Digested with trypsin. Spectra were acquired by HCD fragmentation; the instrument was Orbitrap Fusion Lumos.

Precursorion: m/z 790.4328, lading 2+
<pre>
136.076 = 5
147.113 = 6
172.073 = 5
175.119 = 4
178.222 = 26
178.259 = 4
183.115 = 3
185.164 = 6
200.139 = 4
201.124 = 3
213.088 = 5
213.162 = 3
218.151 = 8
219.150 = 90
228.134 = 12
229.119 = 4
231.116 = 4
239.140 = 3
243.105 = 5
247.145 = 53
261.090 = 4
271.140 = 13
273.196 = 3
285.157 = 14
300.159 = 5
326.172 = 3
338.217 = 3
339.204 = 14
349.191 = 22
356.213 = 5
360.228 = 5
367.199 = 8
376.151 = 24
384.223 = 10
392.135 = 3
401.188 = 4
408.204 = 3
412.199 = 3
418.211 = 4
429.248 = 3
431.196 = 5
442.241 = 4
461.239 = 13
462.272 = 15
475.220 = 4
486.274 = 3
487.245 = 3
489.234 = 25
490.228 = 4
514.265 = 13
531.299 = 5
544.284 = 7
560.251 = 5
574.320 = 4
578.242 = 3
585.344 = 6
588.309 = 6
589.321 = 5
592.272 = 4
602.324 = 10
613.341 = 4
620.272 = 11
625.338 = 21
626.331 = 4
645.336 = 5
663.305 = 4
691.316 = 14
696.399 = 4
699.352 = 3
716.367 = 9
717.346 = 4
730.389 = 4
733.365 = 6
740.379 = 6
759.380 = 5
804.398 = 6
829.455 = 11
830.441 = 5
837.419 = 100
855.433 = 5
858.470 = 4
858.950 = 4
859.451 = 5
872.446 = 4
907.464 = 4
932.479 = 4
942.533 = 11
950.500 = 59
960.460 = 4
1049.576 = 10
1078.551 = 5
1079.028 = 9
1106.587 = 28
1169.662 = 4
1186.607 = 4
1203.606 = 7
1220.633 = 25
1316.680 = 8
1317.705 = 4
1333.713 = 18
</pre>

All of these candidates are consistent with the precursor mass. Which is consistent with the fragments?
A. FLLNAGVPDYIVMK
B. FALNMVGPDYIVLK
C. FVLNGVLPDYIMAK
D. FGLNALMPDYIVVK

Answer: C

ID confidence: firm
Assigned peaks: 147.113 (y1), 218.151 (y2), 349.191 (y3), 462.272 (y4), 625.338 (y5), 740.379 (y6), 837.419 (y7), 950.500 (y8), 1049.576 (y9), 1106.587 (y10), 1220.633 (y11), 1333.713 (y12), 247.145 (b2), 360.228 (b3), 531.299 (b5), 200.139 (y2-18), 201.124 (y2-17), 932.479 (y8-18), 1203.606 (y11-17), 1316.680 (y12-17), 514.265 (b5-17), 613.341 (b6-17), 219.150 (a2), 172.073 (int. NG), 185.164 (int. VL-28), 213.088 (int. PD), 213.162 (int. VL), 228.134 (int. LN), 271.140 (int. NGV), 285.157 (int. LNG), 326.172 (int. LPD), 376.151 (int. PDY), 384.223 (int. VLNG), 489.234 (int. LPDY), 620.272 (int. PDYIM), 691.316 (int. PDYIMA), 136.076 (imm(Y))